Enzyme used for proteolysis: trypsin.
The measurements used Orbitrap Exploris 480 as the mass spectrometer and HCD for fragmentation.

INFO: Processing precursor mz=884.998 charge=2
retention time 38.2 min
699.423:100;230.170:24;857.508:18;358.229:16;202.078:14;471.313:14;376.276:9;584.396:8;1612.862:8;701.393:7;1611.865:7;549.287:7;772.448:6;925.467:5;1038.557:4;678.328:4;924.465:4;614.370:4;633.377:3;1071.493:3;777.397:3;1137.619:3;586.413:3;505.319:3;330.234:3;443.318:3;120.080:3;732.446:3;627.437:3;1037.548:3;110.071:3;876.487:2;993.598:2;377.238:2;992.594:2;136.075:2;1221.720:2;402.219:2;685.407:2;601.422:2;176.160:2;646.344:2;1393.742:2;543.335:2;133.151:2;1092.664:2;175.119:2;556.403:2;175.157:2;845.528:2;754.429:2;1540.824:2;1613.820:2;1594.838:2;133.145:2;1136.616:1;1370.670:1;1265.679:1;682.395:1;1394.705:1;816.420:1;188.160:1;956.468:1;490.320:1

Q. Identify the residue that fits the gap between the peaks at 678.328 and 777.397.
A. The spacing comes out at 99.069. That corresponds to valine (V), residue mass 99.068.

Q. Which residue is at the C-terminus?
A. Lysine (K)

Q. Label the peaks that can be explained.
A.
  376.276 y1
  505.319 y2
  633.377 y3
  732.446 y4
  845.528 y5
  992.594 y6
  377.238 b1
  549.287 b3
  678.328 b4
  777.397 b5
  924.465 b6
  1037.548 b7
  1136.616 b8
  876.487 prec-NH3^2+
  120.080 F immonium
  230.170 cleaved tag
  993.598 y6 iso1

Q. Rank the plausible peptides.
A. (tmt)-FGDEVFIVQEK(tmt), 99%

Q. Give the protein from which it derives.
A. RNA ligase (ATP) (EU348_14590, A0A411DPP0, Chryseobacterium indologenes), residues 26 to 36; number of other genes with the same peptide: 2.